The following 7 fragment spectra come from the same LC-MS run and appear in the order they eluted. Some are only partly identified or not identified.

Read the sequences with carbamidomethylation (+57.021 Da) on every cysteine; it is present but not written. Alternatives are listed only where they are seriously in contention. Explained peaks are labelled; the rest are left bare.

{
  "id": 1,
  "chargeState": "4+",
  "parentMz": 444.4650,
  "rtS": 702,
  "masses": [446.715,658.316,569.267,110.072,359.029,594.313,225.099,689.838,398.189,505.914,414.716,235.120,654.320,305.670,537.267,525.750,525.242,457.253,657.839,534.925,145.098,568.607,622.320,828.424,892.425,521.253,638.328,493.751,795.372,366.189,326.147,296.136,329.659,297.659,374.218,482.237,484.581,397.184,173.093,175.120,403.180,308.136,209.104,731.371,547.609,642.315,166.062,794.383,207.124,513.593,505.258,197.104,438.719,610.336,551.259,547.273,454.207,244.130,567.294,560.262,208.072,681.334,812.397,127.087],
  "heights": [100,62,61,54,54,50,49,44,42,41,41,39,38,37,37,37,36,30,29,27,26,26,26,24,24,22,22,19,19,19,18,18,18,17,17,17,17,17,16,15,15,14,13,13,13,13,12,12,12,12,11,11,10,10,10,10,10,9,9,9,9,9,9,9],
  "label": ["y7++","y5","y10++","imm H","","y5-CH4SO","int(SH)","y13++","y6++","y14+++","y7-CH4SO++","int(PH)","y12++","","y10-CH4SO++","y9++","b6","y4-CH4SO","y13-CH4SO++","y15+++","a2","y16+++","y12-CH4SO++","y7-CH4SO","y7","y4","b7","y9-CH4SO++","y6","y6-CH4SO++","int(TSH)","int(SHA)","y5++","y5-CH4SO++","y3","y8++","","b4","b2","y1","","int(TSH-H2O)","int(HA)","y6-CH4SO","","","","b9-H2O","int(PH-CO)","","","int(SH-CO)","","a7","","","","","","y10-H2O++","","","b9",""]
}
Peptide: ATSHAGLSSAPHHM(ox)AQR 0.99
Elemental formula: C72H115N27O24S
Calculated mass: 1773.8329 Da
Backbone bonds with an ion: 15 of 16
Species: Homo sapiens
Order not fixed by the main ion series: A15-Q16

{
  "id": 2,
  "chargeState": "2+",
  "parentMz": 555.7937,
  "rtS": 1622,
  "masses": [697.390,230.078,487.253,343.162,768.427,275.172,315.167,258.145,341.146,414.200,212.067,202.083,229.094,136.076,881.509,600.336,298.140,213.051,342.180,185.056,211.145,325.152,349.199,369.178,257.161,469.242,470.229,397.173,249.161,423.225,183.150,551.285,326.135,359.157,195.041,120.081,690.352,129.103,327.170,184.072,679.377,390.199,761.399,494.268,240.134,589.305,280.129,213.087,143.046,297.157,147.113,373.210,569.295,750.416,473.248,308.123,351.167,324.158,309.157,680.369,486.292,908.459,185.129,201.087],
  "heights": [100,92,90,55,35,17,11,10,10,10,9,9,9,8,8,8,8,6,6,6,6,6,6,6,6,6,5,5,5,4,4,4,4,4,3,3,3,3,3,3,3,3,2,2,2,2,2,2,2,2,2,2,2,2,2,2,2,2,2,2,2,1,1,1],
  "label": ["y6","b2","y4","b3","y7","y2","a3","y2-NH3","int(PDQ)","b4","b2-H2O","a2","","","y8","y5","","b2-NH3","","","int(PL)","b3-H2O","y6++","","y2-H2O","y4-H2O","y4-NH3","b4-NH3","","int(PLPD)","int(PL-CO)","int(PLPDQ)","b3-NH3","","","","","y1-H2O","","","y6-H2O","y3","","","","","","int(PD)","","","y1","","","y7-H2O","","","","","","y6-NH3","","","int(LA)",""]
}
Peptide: NN(deam)LAPLPDQK 0.55 or N(deam)NLAPLPDQK 0.40
The doubt is over which residue is modified.
Species: Homo sapiens

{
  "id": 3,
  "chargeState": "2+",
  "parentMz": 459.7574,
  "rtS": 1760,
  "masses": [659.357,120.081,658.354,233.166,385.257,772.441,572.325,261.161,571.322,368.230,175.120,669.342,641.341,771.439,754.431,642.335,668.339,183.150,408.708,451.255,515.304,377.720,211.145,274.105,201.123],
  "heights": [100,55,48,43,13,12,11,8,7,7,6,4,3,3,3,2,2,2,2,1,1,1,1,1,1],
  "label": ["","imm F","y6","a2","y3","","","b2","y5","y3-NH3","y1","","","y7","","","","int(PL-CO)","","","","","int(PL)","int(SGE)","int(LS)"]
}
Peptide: FLSGEPLR 0.99
Elemental formula: C42H67N11O12
Calculated mass: 917.4971 Da
Backbone bonds with an ion: 5 of 7
Species: Homo sapiens
Order not fixed by the main ion series: G4-E5, P6-L7

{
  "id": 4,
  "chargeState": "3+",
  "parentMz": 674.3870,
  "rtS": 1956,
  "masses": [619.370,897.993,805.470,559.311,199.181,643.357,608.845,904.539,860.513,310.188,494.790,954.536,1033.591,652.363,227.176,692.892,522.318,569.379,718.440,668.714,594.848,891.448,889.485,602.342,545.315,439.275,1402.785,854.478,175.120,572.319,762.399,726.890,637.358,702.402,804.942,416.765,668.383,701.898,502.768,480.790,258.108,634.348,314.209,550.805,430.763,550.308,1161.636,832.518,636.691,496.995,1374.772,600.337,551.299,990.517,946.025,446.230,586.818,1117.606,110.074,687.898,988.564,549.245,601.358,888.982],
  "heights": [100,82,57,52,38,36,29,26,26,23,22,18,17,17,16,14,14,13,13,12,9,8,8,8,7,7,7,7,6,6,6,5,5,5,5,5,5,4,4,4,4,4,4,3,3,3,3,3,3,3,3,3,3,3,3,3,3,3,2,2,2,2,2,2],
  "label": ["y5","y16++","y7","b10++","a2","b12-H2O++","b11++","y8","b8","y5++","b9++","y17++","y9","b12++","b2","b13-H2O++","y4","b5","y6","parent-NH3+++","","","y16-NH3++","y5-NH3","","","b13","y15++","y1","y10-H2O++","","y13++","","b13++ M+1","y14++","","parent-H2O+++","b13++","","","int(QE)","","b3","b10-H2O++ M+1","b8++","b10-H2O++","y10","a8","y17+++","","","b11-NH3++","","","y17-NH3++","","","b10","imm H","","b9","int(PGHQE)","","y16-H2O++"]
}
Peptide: LLSVRPGHQEVSVPPHLR 0.99
Elemental formula: C90H149N29O24
Calculated mass: 2020.1330 Da
Backbone bonds with an ion: 13 of 17
Species: Homo sapiens
Order not fixed by the main ion series: P6-H8, P15-L17

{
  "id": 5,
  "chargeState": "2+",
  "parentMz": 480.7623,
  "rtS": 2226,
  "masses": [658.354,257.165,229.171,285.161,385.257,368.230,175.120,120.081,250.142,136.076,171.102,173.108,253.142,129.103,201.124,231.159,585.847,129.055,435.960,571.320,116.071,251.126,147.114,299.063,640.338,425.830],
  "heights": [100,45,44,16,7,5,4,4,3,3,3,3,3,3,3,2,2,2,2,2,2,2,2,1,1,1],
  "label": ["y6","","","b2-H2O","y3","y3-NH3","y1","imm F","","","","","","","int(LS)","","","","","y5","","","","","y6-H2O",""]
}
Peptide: (ac)-FLSGEPLR 0.99
Elemental formula: C44H69N11O13
Calculated mass: 959.5076 Da
Backbone bonds with an ion: 4 of 7
Species: Homo sapiens
Order not fixed by the main ion series: F1-L2, G4-E5, P6-L7

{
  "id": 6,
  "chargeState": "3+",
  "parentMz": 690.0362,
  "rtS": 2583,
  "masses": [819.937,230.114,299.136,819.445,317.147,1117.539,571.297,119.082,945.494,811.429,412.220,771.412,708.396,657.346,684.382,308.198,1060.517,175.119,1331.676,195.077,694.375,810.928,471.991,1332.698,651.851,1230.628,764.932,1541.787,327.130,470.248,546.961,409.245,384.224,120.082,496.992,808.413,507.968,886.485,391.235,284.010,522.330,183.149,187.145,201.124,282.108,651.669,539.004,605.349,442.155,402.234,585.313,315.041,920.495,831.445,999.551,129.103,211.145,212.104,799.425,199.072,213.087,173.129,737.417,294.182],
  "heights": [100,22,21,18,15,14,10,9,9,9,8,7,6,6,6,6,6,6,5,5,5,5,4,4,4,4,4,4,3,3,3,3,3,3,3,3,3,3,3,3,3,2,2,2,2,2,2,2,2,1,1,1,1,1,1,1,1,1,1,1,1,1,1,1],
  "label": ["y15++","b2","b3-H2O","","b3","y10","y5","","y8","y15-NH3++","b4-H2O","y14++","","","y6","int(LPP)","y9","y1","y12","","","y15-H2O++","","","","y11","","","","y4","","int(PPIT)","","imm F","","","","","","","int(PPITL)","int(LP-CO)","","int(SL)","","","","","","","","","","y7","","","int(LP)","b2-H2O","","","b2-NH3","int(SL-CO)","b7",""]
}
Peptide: TQSLPPITLGN(deam)NFLTASHR 0.95
Elemental formula: C91H146N26O29
Calculated mass: 2067.0749 Da
Backbone bonds with an ion: 14 of 18
Species: Homo sapiens
Order not fixed by the main ion series: T1-Q2, P6-I7, A16-H18

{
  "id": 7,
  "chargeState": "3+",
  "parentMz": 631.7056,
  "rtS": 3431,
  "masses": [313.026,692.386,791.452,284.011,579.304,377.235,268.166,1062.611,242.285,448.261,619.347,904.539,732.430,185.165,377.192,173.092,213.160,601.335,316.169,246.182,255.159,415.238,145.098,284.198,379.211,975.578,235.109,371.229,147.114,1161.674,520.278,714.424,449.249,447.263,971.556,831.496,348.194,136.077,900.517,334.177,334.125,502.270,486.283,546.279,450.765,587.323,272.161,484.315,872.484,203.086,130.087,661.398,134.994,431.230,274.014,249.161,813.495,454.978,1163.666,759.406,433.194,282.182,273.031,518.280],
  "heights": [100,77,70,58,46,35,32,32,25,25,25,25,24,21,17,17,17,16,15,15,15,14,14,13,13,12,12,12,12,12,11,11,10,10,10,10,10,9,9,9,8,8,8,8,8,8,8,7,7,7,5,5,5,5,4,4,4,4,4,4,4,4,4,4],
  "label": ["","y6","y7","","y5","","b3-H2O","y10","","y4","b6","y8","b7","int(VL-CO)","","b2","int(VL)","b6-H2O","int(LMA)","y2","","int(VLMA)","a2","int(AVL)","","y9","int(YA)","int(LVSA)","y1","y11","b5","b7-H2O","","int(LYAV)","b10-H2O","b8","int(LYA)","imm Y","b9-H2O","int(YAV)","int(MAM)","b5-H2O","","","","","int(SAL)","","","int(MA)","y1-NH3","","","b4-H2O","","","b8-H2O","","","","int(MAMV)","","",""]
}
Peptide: ATLYAVLVSALVLMAMVK 0.99
Elemental formula: C88H153N19O22S2
Calculated mass: 1892.0879 Da
Backbone bonds with an ion: 13 of 17
Order not fixed by the main ion series: A1-T2, L3-A5, A15-M16

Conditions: This one is from Homo sapiens. Protein cleavage by trypsin. Acquired with HCD fragmentation.